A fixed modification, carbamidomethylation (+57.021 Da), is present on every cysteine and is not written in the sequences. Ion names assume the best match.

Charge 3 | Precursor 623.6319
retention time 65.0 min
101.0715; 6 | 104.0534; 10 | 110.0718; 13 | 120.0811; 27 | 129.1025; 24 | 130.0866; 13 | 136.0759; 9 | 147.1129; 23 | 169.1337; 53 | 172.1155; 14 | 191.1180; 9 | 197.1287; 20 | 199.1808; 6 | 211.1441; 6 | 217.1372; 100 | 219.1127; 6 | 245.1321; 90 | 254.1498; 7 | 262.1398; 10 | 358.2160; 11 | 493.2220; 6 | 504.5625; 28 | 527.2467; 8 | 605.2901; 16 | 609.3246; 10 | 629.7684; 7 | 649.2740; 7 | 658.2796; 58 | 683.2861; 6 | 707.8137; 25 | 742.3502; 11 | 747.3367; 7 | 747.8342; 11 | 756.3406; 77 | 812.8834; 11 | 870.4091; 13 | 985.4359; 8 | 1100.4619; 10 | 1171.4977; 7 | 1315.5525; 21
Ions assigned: 147.11 is y1 +K, 605.29 is y5, 742.35 is y6 +H, 870.41 is y8 +GA, 985.44 is y9 +D, 493.22 is y9^2+, 1100.46 is y10 +D, 1171.50 is y11 +A, 629.77 is y12^2+ +S, 1315.55 is y13 +G, 658.28 is y13^2+, 707.81 is y14^2+ +V, 756.34 is y15^2+ +P, 504.56 is y15^3+, 812.88 is y16^2+ +L, 245.13 is b2 +ML, 358.22 is b3 +L, 129.10 is y1-H2O, 130.09 is y1-NH3, 649.27 is y13-H2O^2+, 747.34 is y15-H2O^2+, 747.83 is y15-NH3^2+, 217.14 is a2, 169.13 is int. PV-CO, 197.13 is int. PV, 211.14 is int. LP, 254.15 is int. PVG, 527.25 is int. PVGSAD, 101.07 is imm Q, 104.05 is imm M, 110.07 is imm H
Candidate: MLLPVGSADDGAHSQNEK 99%
PTMs: none; Molecular formula: C77H125N23O29S; Theoretical neutral mass: 1867.8734 Da; From protein: Cytosolic non-specific dipeptidase (CNDP2, Q96KP4); Location: 433-450; Protein's organism: Homo sapiens; Measured neutral mass: 1867.874 Da; Order taken from the database: M1-L2, G11-A12, S14-E17

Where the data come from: The origin of the sample is Homo sapiens. Recorded for this sample: material: saliva; clinical group: healthy; fraction: 5. Fragmentation method: HCD.